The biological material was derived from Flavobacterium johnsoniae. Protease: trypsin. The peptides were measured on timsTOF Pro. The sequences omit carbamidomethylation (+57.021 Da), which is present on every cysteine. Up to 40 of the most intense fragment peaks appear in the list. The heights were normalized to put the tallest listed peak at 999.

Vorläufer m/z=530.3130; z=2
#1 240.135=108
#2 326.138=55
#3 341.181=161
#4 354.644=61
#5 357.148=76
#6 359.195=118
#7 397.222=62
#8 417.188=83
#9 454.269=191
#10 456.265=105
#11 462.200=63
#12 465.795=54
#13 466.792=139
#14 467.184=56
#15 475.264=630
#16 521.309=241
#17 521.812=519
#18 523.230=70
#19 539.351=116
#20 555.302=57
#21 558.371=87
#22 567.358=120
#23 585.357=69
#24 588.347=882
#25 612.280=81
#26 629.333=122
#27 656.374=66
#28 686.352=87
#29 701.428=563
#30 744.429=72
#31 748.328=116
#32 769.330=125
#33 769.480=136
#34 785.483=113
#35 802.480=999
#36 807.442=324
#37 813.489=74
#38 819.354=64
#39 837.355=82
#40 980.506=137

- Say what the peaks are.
  y8 (802.480) | y6 (588.347) | y5 (475.264) | y7 (701.428) | parent-H2O 2+ (521.309) | b4-H2O (454.269) | b3-H2O (341.181) | b5-H2O (567.358) | b3 (359.195) | b2-H2O (240.135) | b5 (585.357) | y9 2+ (465.795)

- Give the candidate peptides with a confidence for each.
  #1 EKTILASAAR | firm

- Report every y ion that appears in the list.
  y5, y6, y7, y8 and y9.

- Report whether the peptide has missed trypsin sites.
  Missed after K2; count 1.

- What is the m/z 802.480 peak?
  The ion observed at m/z 802.480 is y8. It represents the last 8 residues (TILASAAR), charge 1+.

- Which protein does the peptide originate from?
  acyl-CoA oxidase (BKM63_15285, A0A1J7BR74), residues 620 to 629 (other genes whose proteins hold it: 1).